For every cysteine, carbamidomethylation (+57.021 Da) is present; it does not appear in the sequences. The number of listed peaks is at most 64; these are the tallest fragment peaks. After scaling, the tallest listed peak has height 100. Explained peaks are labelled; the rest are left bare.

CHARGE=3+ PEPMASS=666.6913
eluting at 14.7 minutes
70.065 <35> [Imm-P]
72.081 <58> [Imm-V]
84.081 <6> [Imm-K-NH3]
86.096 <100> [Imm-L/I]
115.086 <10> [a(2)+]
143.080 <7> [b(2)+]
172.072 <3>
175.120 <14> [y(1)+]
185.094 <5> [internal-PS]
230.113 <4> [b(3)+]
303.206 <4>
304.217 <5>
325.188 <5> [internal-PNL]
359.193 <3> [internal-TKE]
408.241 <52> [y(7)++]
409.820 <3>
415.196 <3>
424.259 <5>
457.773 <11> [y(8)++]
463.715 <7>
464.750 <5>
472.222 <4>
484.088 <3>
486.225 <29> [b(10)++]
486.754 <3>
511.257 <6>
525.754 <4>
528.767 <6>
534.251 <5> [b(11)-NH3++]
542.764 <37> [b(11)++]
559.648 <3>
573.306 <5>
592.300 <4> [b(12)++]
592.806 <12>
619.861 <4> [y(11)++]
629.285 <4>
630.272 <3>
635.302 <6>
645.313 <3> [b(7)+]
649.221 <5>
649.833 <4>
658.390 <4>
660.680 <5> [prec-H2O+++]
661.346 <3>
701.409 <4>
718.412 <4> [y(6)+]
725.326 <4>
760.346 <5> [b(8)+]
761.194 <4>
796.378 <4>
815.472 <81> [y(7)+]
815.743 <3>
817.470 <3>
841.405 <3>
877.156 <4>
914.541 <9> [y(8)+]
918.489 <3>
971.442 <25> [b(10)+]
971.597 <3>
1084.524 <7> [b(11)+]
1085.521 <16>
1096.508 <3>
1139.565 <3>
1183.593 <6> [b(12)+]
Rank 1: AASGTKEDPNLVPSITNKR (0.99)
PTMs: none; Theoretical neutral mass: 1997.0542 Da; Precursor mass error: -1.0 ppm; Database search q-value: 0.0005; Protein's organism: Equus caballus; Observed mass: 1997.052 Da

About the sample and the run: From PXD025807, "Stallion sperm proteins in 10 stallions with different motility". This sample is of Equus caballus origin. Sample details: material: spermatozoa; method: reversed-phase UHPLC, positive ESI, Q-TOF, auto MS/MS, label-free. Protease used: trypsin. Fragmentation method: CID.